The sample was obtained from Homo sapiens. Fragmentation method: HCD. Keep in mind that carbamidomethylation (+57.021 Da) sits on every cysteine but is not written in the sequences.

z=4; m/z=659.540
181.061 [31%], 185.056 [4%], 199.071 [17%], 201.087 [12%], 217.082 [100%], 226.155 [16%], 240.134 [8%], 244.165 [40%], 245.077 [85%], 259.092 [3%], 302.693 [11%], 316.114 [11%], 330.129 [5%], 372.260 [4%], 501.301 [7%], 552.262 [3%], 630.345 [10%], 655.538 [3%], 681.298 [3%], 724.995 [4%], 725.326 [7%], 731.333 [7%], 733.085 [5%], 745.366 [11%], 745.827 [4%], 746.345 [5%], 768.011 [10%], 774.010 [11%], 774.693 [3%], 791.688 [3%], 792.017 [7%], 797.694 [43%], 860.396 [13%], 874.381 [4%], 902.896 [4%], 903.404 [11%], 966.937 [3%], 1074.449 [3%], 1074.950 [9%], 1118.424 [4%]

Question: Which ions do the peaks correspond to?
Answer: int. EA = 201.087, a_2 = 217.082, y_2-18 = 226.155, y_2 = 244.165, b_2 = 245.077, int. EE = 259.092, b_3 = 316.114, int. EAE = 330.129, y_3 = 372.260, y_4 = 501.301, y_9^2 = 552.262, y_5 = 630.345, y_11^2 = 681.298, y_6 = 745.366, y_12^2 = 745.827, y_19^3 = 774.010, y_20^3 = 797.694, y_7 = 860.396, y_14^2 = 874.381, y_15^2 = 902.896, y_16^2 = 966.937

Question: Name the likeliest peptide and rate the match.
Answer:
- DEAEEEKGEKEEEDKDDEEKPK (firm, 99%)

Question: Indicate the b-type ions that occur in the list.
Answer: b2 and b3.